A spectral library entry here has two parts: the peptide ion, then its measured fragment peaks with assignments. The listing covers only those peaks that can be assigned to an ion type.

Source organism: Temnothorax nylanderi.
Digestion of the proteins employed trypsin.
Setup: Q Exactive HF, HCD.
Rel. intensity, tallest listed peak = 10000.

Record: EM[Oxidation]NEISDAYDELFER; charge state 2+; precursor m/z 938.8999
BEGIN PEAKS
[1244.536,10000] <y10>
[502.162,3918] <b4-H2O>
[1042.500,3438] <y8>
[373.118,3398] <b3-H2O>
[1357.637,3389] <y11>
[175.119,2842] <y1>
[971.448,2544] <y7>
[244.094,2471] <int NE>
[693.359,2118] <y5>
[1157.511,1962] <y9>
[277.085,1720] <b2>
[187.071,1667] <int DA>
[520.172,1528] <b4>
[1600.701,1406] <y13>
[564.316,1072] <y4>
[808.396,948] <y6>
[259.074,868] <b2-H2O>
[226.083,719] <int NE-H2O>
END PEAKS
Match probability: 99%

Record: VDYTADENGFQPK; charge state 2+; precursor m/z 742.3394
BEGIN PEAKS
[1005.468,10000] <y9>
[244.165,9878] <y2>
[215.103,7894] <b2>
[1106.511,7106] <y10>
[934.426,6012] <y8>
[819.394,4177] <y7>
[690.361,3806] <y6>
[1269.583,2902] <y11>
[355.200,2801] <y3-NH3>
[378.167,2785] <b3>
[576.319,2719] <y5>
[187.108,2513] <a2>
[988.430,1581] <y9-NH3>
[1384.613,1538] <y12>
END PEAKS
Match probability: 99%

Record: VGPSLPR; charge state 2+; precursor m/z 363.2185
BEGIN PEAKS
[472.288,10000] <y4>
[255.145,2532] <y2-NH3>
[272.172,2443] <y2>
[226.155,1683] <a3>
[385.256,1227] <y3>
[86.096,1036] <L/I immonium>
[175.119,954] <y1>
[112.088,282] <R-NH3 immonium>
[454.277,228] <y4-H2O>
[368.230,168] <y3-NH3>
[254.153,157] <b3>
[155.083,156] <int GP>
[127.087,145] <int GP-CO>
[129.102,117] <a2>
END PEAKS
Match probability: 90%